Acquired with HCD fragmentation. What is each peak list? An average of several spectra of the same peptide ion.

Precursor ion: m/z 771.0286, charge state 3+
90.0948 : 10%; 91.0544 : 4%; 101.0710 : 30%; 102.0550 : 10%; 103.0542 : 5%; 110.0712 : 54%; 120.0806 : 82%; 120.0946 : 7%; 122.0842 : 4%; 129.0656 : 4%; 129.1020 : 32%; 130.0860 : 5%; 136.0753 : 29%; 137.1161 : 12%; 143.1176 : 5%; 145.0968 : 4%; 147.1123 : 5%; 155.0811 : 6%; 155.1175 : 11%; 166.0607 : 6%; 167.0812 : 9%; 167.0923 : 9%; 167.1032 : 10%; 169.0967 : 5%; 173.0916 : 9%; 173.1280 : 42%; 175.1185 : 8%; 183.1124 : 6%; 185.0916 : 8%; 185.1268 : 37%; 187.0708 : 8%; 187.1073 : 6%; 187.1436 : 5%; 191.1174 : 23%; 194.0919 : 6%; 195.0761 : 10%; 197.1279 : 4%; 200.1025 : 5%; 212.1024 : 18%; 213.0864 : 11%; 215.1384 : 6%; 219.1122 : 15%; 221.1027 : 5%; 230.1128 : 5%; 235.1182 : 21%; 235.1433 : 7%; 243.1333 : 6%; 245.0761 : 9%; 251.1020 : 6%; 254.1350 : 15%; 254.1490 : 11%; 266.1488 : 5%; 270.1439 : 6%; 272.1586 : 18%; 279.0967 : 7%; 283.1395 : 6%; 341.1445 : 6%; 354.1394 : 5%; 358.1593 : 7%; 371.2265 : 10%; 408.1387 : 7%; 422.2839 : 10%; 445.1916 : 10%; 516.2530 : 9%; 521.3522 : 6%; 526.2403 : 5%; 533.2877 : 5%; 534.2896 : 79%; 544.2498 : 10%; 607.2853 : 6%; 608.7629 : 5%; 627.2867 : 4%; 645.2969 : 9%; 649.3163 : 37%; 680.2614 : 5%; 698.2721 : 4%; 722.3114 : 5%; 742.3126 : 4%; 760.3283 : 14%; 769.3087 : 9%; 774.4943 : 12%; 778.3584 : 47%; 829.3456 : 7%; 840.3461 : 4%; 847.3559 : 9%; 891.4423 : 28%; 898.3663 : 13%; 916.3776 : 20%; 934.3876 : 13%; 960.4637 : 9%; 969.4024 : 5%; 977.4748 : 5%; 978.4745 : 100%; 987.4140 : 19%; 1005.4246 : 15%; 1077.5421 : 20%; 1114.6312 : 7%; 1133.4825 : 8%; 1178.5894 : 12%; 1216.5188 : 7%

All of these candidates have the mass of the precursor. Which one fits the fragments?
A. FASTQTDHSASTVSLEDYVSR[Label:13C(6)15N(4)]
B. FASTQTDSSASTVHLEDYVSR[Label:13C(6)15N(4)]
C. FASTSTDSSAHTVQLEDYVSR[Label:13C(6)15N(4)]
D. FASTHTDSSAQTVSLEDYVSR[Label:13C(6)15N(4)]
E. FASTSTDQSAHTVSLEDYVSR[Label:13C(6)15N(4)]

D, namely FASTHTDSSAQTVSLEDYVSR[Label:13C(6)15N(4)]. b and y ions that find a matching peak: 12 for A, 8 for B, 8 for C, 18 for D and 12 for E.

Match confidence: near certain
Explained peaks:
101.07  immonium Q
102.06  immonium E
110.07  immonium H
120.08  immonium F
136.08  immonium Y
169.10  VS-H2O internal
185.13  y1
187.11  VS internal
191.12  a2
200.10  AQ internal
212.10  QT-H2O internal
215.14  LE-CO internal
219.11  b2
230.11  QT internal
243.13  LE internal
245.08  ED internal
251.10  DY-CO internal
254.15  y2-H2O
272.16  y2
279.10  DY internal
354.14  HTD internal
358.16  LED internal
371.23  y3
408.14  EDY internal
445.19  SLED internal
516.25  a5
526.24  b5-H2O
534.29  y4
544.25  b5
608.76  b12-H2O 2+
627.29  b6-H2O
645.30  b6
649.32  y5
742.31  b7-H2O
760.33  b7
778.36  y6
829.35  b8-H2O
847.36  b8
891.44  y7
916.38  b9-H2O
934.39  b9
960.46  y8-H2O
978.47  y8
987.41  b10-H2O
1005.42  b10
1077.54  y9
1133.48  b11
1178.59  y10
1216.52  b12-H2O